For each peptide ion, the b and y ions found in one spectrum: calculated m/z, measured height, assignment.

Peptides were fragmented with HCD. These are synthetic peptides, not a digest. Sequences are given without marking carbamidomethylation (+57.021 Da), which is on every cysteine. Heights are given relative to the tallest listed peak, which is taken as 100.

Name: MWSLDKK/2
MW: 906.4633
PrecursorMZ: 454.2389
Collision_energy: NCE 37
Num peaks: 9
147.113 27 y1
275.208 94 y2
318.127 22 b2
388.719 2 y6(2+)
390.235 37 y3
405.159 6 b3
503.319 18 y4
590.351 100 y5
776.430 41 y6

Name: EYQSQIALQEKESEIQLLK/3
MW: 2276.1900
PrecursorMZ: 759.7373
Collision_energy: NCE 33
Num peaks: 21
147.113 74 y1
260.197 71 y2
293.113 17 b2
373.281 38 y3
421.172 12 b3
501.340 29 y4
614.424 19 y5
672.872 21 y11(2+)
729.414 52 y12(2+)
764.933 100 y13(2+)
821.475 74 y14(2+)
830.498 43 y7
885.504 12 y15(2+)
929.020 90 y16(2+)
959.541 50 y8
993.049 7 y17(2+)
1087.636 31 y9
1216.678 31 y10
1344.737 19 y11
1457.821 10 y12
1528.858 7 y13

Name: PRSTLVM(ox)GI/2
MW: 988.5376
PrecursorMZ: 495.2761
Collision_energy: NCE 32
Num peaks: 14
132.102 11 y1
189.123 25 y2
254.161 5 b2
278.166 3 b5(2+)
327.700 8 b6(2+)
336.159 25 y3
401.218 8 b7(2+)
429.729 2 b8(2+)
435.227 3 y4
442.241 7 b4
555.325 55 b5
654.393 100 b6
801.429 28 b7
858.450 15 b8

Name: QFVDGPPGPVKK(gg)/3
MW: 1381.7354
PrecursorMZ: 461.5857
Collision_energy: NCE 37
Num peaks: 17
261.156 26 y1
276.134 19 b2
293.190 6 y4(2+)
370.227 12 y6(2+)
375.203 9 b3
389.251 84 y2
418.753 19 y7(2+)
488.319 9 y3
490.230 3 b4
547.251 39 b5
585.372 67 y4
642.393 46 y5
644.304 3 b6
739.446 100 y6
836.499 7 y7
893.520 2 y8
1008.547 2 y9

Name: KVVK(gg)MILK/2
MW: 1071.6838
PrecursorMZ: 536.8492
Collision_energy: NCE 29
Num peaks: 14
147.113 60 y1
228.171 12 b2
260.197 29 y2
327.239 9 b3
373.281 5 y3
472.802 5 y7(2+)
504.321 8 y4
569.377 5 b4
700.417 16 b5
746.459 26 y5
813.502 44 b6
845.528 100 y6
926.586 31 b7
944.596 61 y7

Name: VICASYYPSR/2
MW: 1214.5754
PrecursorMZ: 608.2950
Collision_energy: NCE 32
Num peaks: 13
175.119 13 y1
213.160 16 b2
262.151 2 y2
359.204 24 y3
373.190 10 b3
444.228 2 b4
502.219 3 y8(2+)
522.267 24 y4
685.330 22 y5
772.362 60 y6
843.400 52 y7
1003.430 100 y8
1116.514 2 y9